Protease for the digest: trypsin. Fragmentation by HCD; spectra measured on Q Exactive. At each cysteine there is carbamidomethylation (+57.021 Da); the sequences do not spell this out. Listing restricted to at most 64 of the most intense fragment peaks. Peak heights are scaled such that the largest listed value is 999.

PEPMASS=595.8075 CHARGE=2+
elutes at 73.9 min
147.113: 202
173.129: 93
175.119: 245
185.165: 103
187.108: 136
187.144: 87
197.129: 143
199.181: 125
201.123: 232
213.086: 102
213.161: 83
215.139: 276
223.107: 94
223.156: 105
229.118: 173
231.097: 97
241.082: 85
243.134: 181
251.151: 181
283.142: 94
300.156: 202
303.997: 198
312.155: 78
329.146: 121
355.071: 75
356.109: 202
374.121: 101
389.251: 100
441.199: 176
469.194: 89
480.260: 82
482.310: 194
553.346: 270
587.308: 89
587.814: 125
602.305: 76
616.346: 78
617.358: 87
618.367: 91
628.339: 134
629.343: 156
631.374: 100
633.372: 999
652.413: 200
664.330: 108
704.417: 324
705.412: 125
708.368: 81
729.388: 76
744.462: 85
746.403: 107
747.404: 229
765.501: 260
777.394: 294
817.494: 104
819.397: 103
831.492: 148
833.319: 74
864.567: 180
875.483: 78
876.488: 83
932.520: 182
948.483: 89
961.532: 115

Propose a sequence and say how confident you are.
{"EEDLAPFTLR": "99%"}

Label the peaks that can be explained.
175.12 y1 | 389.25 y3 | 633.37 y5 | 817.49 y7 | 932.52 y8 | 374.12 b3 | 616.35 y5-NH3 | 241.08 b2-H2O | 356.11 b3-H2O | 469.19 b4-H2O | 231.10 a2 | 300.16 internal DLA
Further peaks fit a co-eluting peptide: HLEINPDHSIIETLR, 3+, precursor 596.32. Ions: 251.15 b2 | 631.37 y5 | 744.46 y6 | 819.40 b7 | 831.49 y7